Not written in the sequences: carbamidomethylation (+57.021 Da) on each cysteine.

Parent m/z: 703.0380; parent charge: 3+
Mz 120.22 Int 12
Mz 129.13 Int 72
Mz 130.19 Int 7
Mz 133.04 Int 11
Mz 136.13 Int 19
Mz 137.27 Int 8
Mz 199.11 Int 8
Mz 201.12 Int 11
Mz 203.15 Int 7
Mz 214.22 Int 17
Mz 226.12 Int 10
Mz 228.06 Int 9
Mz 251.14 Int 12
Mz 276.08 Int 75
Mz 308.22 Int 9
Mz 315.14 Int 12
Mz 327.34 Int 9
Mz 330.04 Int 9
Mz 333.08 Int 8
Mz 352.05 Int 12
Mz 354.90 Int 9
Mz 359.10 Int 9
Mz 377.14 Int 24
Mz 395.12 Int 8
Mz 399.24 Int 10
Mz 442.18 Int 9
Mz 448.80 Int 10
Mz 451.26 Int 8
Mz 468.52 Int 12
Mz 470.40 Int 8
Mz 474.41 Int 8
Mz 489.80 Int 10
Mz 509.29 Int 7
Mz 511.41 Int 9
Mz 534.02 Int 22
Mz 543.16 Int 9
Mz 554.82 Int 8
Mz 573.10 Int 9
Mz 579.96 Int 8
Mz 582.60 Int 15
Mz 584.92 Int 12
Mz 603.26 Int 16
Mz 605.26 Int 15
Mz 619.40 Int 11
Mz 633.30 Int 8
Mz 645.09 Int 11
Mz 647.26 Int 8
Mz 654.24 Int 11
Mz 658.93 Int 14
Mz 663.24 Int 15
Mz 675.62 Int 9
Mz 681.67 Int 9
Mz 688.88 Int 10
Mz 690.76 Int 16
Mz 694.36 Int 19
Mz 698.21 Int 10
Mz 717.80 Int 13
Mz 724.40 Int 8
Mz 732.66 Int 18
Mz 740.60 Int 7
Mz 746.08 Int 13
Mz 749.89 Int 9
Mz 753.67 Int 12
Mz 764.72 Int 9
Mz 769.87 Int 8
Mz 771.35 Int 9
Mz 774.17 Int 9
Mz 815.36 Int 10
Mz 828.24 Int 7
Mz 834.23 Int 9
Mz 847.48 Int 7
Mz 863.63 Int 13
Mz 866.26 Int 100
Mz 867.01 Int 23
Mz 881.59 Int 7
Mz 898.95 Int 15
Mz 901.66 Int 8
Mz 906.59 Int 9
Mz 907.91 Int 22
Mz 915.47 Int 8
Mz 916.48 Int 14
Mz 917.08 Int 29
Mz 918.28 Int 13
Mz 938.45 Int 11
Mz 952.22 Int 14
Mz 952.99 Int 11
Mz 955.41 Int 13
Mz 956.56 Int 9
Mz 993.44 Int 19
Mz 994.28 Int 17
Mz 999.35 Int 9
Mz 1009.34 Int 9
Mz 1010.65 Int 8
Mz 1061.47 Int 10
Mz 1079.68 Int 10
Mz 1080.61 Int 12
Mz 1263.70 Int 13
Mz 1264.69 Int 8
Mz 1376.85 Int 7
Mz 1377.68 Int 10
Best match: FKTPSGIIGNVMTYEHKGK, 0.98
Mods: none | Precursor mass error: -0.5 ppm | Matched intensity: 31% | Precursor neutral mass: 2106.092 Da
Labelled peaks:
993.44  y8
1263.70  y11
1376.85  y12
688.88  y12 2+
774.17  y14 2+
866.26  y16 2+
916.48  y17 2+
276.08  b2
377.14  b3
474.41  b4
129.13  y1-H2O
315.14  y3-NH3
543.16  b5-H2O
359.10  b3-H2O or y9-H2O 3+
451.26  b9 2+ or y4-H2O
136.13  imm. Y
1264.69  y11 13C

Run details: Derived from Methylorubrum extorquens PA1. Conditions of this sample: strain: PA1; material: bacterial cells; setting: in planta (Arabidopsis thaliana phyllosphere). Proteolysis was carried out with trypsin. MS instrument: Orbitrap Fusion | fragmentation: HCD. Fragment tolerance: 0.5 m/z.